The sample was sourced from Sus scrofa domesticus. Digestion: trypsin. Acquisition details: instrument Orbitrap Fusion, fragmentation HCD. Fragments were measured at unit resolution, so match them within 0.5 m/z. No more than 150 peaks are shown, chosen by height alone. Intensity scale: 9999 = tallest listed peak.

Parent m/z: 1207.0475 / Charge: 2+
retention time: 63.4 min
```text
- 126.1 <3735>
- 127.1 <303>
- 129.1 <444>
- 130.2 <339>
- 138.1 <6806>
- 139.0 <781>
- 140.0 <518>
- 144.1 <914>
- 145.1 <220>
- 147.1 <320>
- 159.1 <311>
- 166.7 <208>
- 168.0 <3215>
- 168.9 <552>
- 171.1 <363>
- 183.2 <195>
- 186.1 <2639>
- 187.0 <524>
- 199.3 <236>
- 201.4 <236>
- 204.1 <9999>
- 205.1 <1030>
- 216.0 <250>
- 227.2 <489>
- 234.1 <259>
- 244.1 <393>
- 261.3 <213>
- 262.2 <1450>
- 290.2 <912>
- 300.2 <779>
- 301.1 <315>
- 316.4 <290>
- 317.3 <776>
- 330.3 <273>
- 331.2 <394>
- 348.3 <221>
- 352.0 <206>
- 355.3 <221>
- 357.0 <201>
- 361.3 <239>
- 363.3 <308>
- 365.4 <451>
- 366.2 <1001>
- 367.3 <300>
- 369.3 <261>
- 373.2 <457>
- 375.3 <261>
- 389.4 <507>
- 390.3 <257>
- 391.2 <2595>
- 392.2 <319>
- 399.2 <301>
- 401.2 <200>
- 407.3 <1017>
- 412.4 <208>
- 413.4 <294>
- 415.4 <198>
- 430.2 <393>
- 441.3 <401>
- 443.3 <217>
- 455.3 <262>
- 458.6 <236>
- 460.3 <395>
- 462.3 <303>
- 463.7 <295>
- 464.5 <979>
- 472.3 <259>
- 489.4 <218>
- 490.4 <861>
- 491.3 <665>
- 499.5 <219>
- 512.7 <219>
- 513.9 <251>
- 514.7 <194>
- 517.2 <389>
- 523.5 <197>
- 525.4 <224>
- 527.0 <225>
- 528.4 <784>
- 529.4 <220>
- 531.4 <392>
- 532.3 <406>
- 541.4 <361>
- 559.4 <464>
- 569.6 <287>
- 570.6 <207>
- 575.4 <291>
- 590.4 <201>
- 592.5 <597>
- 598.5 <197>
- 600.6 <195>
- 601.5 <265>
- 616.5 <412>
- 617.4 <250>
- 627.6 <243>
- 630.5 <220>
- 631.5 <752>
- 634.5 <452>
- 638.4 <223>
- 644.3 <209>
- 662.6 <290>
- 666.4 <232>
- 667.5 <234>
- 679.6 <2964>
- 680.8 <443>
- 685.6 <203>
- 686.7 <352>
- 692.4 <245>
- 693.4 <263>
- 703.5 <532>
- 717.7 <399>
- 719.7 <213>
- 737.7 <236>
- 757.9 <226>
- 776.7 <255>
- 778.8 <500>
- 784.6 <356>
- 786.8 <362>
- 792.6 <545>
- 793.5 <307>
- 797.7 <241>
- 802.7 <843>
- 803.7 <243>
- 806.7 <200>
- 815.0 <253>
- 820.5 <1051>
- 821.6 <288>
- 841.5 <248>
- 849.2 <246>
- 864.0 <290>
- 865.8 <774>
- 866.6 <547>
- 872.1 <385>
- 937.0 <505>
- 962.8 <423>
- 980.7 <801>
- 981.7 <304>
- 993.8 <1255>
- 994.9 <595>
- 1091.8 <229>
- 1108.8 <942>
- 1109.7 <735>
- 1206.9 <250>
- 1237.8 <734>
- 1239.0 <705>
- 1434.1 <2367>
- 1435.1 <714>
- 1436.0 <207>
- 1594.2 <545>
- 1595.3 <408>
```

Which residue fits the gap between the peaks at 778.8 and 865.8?
The step is 87.0; serine (S) has residue mass 87.0 and matches it.

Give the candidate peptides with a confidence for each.
TC[Carbamidomethyl]EVSGWC[Carbamidomethyl]PVEDGASVSQFLGK, probability 0.99

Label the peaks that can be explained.
204.1: y2; 317.3: y3; 464.5: y4; 592.5: y5; 679.6: y6; 778.8: y7; 865.8: y8; 993.8: y10; 1108.8: y11; 1237.8: y12; 1434.1: y14; 262.2: b2; 391.2: b3; 490.4: b4; 634.5: b6; 820.5: b7; 980.7: b8; 472.3: b4-H2O; 559.4: b5-H2O; 616.5: b6-H2O; 802.7: b7-H2O; 363.3: a3; 462.3: a4; 792.6: a7; 392.2: b3 M+1; 680.8: y6 M+1; 803.7: b7-H2O M+1; 821.6: b7 M+1; 866.6: y8 M+1; 981.7: b8 M+1; 994.9: y10 M+1; 1109.7: y11 M+1; 1239.0: y12 M+1; 1435.1: y14 M+1

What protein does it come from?
Uncharacterized protein (A0A4X1UT84), residues 295 to 316 (not unique: other genes encoding it, 9).

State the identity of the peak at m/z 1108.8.
For m/z 1108.8, the assignment is y11: the last 11 residues (DGASVSQFLGK), charge 1+.